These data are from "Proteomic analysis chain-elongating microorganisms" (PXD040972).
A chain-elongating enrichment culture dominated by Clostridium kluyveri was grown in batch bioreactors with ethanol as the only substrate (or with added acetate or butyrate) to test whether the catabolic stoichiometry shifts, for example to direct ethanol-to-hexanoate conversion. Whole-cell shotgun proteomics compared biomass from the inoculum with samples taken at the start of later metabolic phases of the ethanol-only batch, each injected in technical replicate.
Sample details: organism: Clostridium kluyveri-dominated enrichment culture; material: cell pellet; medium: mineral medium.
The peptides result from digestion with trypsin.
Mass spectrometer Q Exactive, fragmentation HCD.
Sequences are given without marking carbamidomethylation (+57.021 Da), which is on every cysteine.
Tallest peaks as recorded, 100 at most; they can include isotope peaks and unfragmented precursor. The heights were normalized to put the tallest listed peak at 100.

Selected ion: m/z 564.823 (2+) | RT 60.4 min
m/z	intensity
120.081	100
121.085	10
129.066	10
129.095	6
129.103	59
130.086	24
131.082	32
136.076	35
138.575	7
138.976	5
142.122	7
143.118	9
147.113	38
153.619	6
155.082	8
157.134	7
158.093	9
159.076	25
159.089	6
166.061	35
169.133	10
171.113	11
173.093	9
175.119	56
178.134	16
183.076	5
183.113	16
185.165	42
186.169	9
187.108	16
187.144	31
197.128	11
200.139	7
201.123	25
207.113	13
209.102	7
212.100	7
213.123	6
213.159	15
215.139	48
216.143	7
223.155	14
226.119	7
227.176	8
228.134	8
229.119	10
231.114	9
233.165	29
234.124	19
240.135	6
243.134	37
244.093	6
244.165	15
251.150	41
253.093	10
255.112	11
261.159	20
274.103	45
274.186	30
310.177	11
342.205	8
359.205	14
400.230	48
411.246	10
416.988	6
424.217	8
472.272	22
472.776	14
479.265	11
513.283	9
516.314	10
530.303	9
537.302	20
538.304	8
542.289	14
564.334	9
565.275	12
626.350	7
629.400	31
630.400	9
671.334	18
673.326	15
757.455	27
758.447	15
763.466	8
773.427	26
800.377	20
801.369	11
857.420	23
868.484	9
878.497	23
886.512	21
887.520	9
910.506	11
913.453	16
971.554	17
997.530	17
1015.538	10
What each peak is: 147.11: y1 +K, 310.18: y2 +Y, 424.22: y3 +N, 537.30: y4 +L, 763.47: y6 +LI, 878.50: y7 +N[+0.9840], 1015.54: y8 +H, 251.15: b2 +IH, 479.27: b4 +N[+0.9840]L, 240.14: b4^2+, 129.10: y1-H2O, 130.09: y1-NH3, 223.16: a2, 136.08: imm(Y), 538.30: y4 13C
Sequence: IHN[+0.9840]LILNYK
P(correct): 0.99
Elemental formula: C53H85N13O14
Monoisotopic mass: 1127.6339 Da
Share of listed intensity explained: 18%
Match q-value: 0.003
Order taken from the database: none